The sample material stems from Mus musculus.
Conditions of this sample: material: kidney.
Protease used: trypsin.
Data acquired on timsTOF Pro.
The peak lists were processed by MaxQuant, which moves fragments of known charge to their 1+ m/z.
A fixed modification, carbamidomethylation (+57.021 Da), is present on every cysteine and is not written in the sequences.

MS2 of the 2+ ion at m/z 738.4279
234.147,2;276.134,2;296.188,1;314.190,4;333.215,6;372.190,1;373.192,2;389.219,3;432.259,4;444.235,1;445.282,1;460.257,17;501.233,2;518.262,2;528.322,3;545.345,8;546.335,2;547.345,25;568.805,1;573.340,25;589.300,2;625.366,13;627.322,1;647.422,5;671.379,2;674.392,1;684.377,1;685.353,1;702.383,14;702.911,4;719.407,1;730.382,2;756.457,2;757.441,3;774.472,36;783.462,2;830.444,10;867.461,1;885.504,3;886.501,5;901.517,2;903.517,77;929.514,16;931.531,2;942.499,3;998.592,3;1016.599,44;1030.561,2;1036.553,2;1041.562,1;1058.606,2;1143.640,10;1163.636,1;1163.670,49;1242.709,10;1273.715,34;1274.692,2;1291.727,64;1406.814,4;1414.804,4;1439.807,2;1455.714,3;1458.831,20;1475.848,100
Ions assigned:
234.147 → y2 +SK
333.215 → y3 +V
547.345 → y4 +K(+86.04)
774.472 → y6 +QV
903.517 → y7 +E
1016.599 → y8 +L
1163.670 → y9 +F
1291.727 → y10 +Q
702.911 → y11++ +L
460.257 → b4
573.340 → b5 +L
702.383 → b6 +E
830.444 → b7 +Q
929.514 → b8 +V
1143.640 → b9 +K(+86.04)
1242.709 → b10 +V
756.457 → y6-H2O
757.441 → y6-NH3
885.504 → y7-H2O
998.592 → y8-H2O
1273.715 → y10-H2O
1274.692 → y10-NH3
684.377 → b6-H2O
685.353 → b6-NH3
432.259 → a4
545.345 → a5
674.392 → a6
901.517 → a8
1475.848 → precursor
276.134 → int QF
389.219 → int LQF
518.262 → int QFLE
Candidate peptides:
- ALQFLEQVK(+86.04)VSK (prob. 0.90)
Modified residues: hydroxyisobutyrylation on K9
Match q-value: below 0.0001
Neutral mass: 1474.841 Da